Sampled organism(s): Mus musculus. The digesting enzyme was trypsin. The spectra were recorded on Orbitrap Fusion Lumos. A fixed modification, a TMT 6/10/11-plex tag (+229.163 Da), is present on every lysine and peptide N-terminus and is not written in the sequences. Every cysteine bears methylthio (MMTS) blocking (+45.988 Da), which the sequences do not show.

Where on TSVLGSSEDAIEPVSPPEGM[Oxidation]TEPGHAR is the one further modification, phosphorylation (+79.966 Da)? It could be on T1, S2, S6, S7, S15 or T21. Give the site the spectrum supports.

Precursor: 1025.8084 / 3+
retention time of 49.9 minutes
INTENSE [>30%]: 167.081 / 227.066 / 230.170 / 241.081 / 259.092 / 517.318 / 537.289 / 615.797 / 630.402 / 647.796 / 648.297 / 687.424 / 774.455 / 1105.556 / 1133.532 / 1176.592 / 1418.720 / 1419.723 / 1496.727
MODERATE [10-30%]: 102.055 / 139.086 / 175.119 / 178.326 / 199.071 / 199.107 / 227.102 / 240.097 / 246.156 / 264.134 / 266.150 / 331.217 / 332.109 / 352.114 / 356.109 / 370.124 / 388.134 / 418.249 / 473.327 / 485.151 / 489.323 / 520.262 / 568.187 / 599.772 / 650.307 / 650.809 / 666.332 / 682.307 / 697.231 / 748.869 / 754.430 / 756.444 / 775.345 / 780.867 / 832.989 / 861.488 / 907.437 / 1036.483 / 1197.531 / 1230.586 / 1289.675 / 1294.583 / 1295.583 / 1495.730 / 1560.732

The modification is assigned to S15: TSVLGSSEDAIEPVS[Phospho]PPEGM[Oxidation]TEPGHAR. It is S15, and not T21, that fits y12++ at 647.796, y11 at 1197.531 and y12 at 1294.583. For b9 at 1105.556, b10 at 1176.592 and b12 at 1418.720, S15 gives a match and placement on S7 gives none. b6 at 774.455, b9 at 1105.556 and b10 at 1176.592 can be matched with the modification on S15, but not with it on S6.

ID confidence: 0.99
Marked peaks: 537.289 = y5 | 1176.592 = b10 | 1105.556 = b9 | 630.402 = b4 | 517.318 = b3 | 1419.723 = b12 iso1 | 774.455 = b6 | 230.170 = whole tag | 1418.720 = b12 | 1133.532 = y11-CH4SO | 648.297 = y12++ iso1 | 647.796 = y12++ | 687.424 = b5 | 615.797 = y12-CH4SO++ | 1289.675 = b11 | 1230.586 = y12-CH4SO | 907.437 = y9-CH4SO | 418.249 = b2 | 1197.531 = y11 | 102.055 = immonium E | 175.119 = y1 | 489.323 = a3 | 227.102 = internal EP | 861.488 = b7 | 332.109 = internal SED | 666.332 = y6 | 1036.483 = y10-CH4SO | 1295.583 = y12 iso1 | 756.444 = b6-H2O | 682.307 = y13-H3PO4++ | 331.217 = b1 | 246.156 = y2 | 199.107 = internal EP-CO | 1294.583 = y12 | 520.262 = y5-NH3